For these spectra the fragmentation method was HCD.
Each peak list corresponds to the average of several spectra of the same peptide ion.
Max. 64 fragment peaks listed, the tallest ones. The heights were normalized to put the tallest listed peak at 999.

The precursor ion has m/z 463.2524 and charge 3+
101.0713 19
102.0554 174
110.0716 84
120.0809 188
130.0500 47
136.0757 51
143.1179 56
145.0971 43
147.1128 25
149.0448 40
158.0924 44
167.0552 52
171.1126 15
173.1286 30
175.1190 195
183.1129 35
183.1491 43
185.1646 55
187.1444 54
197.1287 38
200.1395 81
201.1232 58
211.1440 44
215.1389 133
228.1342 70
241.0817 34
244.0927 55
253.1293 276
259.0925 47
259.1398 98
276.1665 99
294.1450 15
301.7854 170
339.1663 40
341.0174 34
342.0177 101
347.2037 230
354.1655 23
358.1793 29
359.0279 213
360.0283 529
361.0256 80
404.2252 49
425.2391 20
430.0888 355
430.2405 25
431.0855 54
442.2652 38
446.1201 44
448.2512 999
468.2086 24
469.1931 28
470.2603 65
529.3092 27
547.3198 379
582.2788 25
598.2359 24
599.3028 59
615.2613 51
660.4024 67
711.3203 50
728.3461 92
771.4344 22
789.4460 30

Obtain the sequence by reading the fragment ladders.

Since the precursor at m/z 463.2524 has charge 3+, its neutral mass is 1386.735 Da.

The y ladder begins at 19.018 (water plus a proton) and is read from the C-terminus:
y1 175.1190: +156.1012 = R
y2 276.1665: +101.0475 = T
y3 347.2037: +71.0372 = A
y4 448.2512: +101.0475 = T
y5 547.3198: +99.0686 = V
y6 660.4024: +113.0826 = L/I
y7 789.4460: +129.0436 = E
Remainder from the last y ion to MH+: 598.30 = an unread stretch

In the b series, reading runs from the N-terminus and begins at a proton (1.007):
b? 470.2603: +469.2530 = an unread stretch
b? 599.3028: +129.0425 = E
b? 728.3461: +129.0433 = E

So far the sequence reads {469.2530}EELVTATR, with masses in place of the unread parts. L = Leu or Ile.

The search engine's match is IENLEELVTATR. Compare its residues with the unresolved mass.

IENL weighs 469.254, for the gap of 469.2530.
Peptide mass: 1386.735 Da (calculated).

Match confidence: firm
Annotated peaks: 102.0554 is immonium E, 158.0924 is y1-NH3, 173.1286 is int(VT-CO), 175.1190 is y1, 183.1129 is int(VT-H2O), 200.1395 is int(NL-CO), 201.1232 is int(VT), 215.1389 is a2, 228.1342 is int(NL), 241.0817 is int(EE-H2O), 244.0927 is int(EN), 259.0925 is int(EE), 259.1398 is y2-NH3, 276.1665 is y2, 339.1663 is b3-H2O, 347.2037 is y3, 430.2405 is y4-H2O, 442.2652 is a4, 448.2512 is y4, 470.2603 is b4, 529.3092 is y5-H2O, 547.3198 is y5, 582.2788 is b5-NH3, 599.3028 is b5, 660.4024 is y6, 711.3203 is b6-NH3, 728.3461 is b6, 771.4344 is y7-H2O, 789.4460 is y7